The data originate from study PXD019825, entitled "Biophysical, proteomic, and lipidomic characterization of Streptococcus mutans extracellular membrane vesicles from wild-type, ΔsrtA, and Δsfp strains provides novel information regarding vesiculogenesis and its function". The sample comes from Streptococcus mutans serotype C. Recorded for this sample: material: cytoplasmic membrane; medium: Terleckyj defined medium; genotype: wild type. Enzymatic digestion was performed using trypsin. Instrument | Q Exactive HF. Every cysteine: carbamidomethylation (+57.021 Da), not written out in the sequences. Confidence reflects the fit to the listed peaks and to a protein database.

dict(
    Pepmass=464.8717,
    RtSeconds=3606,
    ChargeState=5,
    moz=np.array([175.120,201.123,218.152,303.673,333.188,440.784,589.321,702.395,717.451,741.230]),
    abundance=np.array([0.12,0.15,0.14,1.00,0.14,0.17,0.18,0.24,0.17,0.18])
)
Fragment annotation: 218.15 y2, 589.32 y5, 702.40 y6, 201.12 y2-17
Likeliest peptide: IIDKAQLHTYKPPLLELEAK - 0.60; else other - 0.40
Observed mass: 2319.322 Da